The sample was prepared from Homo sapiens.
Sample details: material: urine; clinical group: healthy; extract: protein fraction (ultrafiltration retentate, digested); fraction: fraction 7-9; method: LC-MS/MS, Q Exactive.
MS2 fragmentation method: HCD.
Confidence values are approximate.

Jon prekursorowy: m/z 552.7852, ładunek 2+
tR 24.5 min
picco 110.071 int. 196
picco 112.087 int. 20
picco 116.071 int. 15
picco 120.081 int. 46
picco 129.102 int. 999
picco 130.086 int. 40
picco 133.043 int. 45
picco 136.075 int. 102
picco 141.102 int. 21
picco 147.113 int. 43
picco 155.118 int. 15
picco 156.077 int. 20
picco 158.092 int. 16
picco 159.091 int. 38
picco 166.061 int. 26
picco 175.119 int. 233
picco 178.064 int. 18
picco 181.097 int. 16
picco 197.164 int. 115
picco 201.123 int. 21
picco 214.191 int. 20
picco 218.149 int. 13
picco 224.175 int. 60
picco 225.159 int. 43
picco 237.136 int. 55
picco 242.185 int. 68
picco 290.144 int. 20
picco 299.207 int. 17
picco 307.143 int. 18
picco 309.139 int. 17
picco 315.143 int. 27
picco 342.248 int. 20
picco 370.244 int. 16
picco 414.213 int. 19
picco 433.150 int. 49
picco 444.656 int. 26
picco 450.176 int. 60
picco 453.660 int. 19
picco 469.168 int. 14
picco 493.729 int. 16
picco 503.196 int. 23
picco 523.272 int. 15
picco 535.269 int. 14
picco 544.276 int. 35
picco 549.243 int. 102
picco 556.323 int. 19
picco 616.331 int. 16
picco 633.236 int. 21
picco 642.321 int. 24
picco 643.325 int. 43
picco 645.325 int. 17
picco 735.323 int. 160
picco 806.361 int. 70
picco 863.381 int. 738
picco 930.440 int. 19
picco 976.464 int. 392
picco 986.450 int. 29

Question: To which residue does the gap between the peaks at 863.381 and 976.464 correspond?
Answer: Here the gap is 113.083, a match for leucine or isoleucine (L/I) with its residue mass of 113.084.

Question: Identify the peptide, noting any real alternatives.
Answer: KLGAWVC(+57.02)DR [0.99]

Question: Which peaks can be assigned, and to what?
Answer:
m/z 112.087: imm(R-NH3)
m/z 133.043: imm(C(cam))
m/z 158.092: y_1-NH3
m/z 159.091: imm(W)
m/z 175.119: y_1
m/z 214.191: a_2
m/z 224.175: b_2-H2O
m/z 225.159: b_2-NH3
m/z 242.185: b_2
m/z 290.144: y_2
m/z 299.207: b_3
m/z 315.143: GAW internal
m/z 342.248: a_4
m/z 370.244: b_4
m/z 414.213: GAWV internal
m/z 433.150: y_3-NH3
m/z 450.176: y_3
m/z 549.243: y_4
m/z 556.323: b_5
m/z 735.323: y_5
m/z 806.361: y_6
m/z 863.381: y_7
m/z 930.440: b_8
m/z 976.464: y_8

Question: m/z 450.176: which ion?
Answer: The identity of the m/z 450.176 peak is y_3: the last 3 residues (CDR), charge 1+.

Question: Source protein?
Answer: Low affinity immunoglobulin epsilon Fc receptor (FCER2, P06734), residues 276 to 284.